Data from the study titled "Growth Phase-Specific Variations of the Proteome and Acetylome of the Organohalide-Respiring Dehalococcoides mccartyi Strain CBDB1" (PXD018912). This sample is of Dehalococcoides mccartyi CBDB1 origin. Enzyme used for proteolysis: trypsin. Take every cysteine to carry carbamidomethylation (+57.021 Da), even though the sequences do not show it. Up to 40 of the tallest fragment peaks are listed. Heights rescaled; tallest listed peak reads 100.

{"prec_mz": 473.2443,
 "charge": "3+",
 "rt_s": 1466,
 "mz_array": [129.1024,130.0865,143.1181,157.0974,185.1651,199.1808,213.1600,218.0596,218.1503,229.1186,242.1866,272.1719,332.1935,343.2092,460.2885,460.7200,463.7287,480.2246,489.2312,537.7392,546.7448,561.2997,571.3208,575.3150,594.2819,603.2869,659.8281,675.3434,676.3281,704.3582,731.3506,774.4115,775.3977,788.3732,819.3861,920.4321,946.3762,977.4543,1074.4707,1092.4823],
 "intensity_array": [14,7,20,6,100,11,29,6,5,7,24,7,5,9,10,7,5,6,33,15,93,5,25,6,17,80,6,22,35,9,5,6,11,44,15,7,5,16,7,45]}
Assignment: VIIN[Deamidated]GTDEDKNAK
Certainty: 0.99
Could also be: none
Mods: deamidation on N4 | Chemical formula: C59H100N16O24 | Calculated monoisotopic mass: 1416.7096 Da | Explained intensity: 69% | Protein: YvlB/LiaX N-terminal domain-containing protein (cbdbA565, A0A916KM28) | Protein positions: 53-65 | Stretches of unproven order: A12-K13
Fragment matches: 218.1503: y2, 332.1935: y3, 460.2885: y4, 575.3150: y5, 704.3582: y6, 819.3861: y7, 920.4321: y8, 460.7200: y8^2, 977.4543: y9, 489.2312: y9^2, 1092.4823: y10, 546.7448: y10^2, 603.2869: y11^2, 659.8281: y12^2, 213.1600: b2, 129.1024: y1-H2O, 130.0865: y1-NH3, 480.2246: y9-H2O^2, 1074.4707: y10-H2O, 537.7392: y10-H2O^2, 594.2819: y11-H2O^2, 185.1651: a2, 229.1186: IN[Deamidated] internal